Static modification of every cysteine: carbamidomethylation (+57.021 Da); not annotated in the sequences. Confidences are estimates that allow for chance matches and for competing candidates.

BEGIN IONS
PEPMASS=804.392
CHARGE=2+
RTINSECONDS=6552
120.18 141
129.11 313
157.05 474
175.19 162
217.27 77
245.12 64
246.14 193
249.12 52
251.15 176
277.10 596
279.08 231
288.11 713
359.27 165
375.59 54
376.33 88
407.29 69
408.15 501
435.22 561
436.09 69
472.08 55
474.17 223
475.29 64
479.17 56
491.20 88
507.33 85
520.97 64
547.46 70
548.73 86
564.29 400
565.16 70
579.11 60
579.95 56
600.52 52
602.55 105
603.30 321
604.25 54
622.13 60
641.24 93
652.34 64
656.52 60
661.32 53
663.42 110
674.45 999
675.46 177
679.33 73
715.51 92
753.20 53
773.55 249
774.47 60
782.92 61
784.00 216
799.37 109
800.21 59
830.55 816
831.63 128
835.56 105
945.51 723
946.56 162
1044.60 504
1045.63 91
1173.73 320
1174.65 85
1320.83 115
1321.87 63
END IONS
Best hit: (+43.01)-IMFEVDGVAEDIAR (confidence 0.90)
Modifications: carbamylation on the N-terminus
Formula: C69H110N18O24S
Calculated monoisotopic mass: 1606.7661 Da
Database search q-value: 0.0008
From protein: Large ribosomal subunit protein uL16 (rplP, A9W4Q8)
Species: Methylorubrum extorquens
Precursor neutral mass: 1606.769 Da
Peak labels: 120.18 is F immonium, 129.11 is a1, 157.05 is b1, 175.19 is y1, 246.14 is y2, 288.11 is b2, 359.27 is y3, 407.29 is a3, 435.22 is b3, 436.09 is b3 isotope, 474.17 is y4, 475.29 is y4 isotope, 564.29 is b4, 565.16 is b4 isotope, 603.30 is y5, 604.25 is y5 isotope, 661.32 is y12(2+), 663.42 is b5, 674.45 is y6, 675.46 is y6 isotope, 773.55 is y7, 774.47 is y7 isotope, 830.55 is y8, 831.63 is y8 isotope, 945.51 is y9, 946.56 is y9 isotope, 1044.60 is y10, 1045.63 is y10 isotope, 1173.73 is y11, 1174.65 is y11 isotope, 1320.83 is y12, 1321.87 is y12 isotope

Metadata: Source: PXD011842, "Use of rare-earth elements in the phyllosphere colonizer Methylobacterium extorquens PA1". This sample is of Methylorubrum extorquens PA1 origin. Sample details: strain: PA1; material: bacterial cells. enzyme=trypsin. Spectra were recorded on Orbitrap Fusion using HCD fragmentation. MS2 resolution: low (0.5 m/z tolerance).